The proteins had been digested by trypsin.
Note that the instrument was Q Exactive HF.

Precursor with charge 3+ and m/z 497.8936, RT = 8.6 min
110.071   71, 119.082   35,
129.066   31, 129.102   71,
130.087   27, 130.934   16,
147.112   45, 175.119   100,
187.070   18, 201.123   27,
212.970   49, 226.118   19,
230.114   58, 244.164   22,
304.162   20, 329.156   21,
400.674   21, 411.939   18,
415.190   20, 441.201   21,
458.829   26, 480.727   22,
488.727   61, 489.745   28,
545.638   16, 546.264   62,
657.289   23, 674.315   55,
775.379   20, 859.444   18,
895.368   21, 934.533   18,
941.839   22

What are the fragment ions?
  175.119 y_1
  304.162 y_2
  546.264 y_4
  674.315 y_5
  775.379 y_6
  230.114 b_2
  415.190 y_3-17
  657.289 y_5-17
  329.156 y_5-17(2+)

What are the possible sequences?
TQTQEETQNQER
Probability: 99%

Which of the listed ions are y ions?
y1, y2, y4, y5 and y6.

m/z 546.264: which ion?
m/z 546.264 is labelled y_4, which refers to the last 4 residues (NQER), charge 1+.